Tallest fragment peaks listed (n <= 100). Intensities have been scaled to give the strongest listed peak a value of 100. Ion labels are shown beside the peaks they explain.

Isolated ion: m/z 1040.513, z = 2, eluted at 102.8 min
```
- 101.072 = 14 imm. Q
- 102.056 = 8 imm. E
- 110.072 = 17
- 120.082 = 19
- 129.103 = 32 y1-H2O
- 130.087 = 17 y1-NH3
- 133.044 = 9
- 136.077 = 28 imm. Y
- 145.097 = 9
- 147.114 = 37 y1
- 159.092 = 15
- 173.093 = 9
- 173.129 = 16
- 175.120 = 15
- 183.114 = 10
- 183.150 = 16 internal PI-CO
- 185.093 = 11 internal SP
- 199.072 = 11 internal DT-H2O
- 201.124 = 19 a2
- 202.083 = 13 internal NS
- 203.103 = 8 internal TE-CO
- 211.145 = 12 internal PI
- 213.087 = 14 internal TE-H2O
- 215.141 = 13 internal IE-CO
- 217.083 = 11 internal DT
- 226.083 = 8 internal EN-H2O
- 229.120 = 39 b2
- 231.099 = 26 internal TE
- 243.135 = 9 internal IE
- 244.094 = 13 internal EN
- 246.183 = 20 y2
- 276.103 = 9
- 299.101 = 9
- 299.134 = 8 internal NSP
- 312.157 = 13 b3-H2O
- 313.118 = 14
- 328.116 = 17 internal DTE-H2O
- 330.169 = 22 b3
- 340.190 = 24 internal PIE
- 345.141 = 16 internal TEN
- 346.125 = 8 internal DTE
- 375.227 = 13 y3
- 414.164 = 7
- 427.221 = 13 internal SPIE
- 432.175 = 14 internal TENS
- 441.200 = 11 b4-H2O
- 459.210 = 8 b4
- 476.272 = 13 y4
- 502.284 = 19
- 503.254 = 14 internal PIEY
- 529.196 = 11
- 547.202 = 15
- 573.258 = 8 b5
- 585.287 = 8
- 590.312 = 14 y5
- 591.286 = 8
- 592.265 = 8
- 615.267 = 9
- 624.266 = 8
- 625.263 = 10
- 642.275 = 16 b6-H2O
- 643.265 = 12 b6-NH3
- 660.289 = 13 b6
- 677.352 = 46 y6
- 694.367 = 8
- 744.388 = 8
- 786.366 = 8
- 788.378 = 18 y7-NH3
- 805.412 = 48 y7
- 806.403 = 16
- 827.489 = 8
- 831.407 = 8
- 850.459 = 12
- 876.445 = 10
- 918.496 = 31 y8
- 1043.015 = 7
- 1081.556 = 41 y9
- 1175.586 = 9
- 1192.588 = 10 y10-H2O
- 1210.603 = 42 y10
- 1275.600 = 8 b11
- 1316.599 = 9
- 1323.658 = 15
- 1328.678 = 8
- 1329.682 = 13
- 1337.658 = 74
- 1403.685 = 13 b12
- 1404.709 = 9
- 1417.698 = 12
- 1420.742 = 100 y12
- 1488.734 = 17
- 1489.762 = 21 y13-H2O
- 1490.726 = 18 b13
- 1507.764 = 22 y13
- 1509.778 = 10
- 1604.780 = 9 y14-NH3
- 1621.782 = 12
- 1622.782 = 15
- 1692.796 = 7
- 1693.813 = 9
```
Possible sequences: {"IDTENSPIEYIQSNTEVK": 0.99}
Modifications: none
Calculated mass: 2079.0008 Da
Matched intensity: 66%
Bond coverage: 15 of 17
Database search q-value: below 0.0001
Precursor neutral mass: 2079.011 Da
Residues the ladder does not order: I1-D2, P7-I8

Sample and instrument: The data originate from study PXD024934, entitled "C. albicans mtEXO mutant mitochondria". Sampled organism(s): Candida albicans. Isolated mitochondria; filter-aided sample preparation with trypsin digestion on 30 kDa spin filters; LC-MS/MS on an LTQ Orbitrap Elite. The protease used was trypsin. Instrument: LTQ Orbitrap Elite; fragmentation: HCD.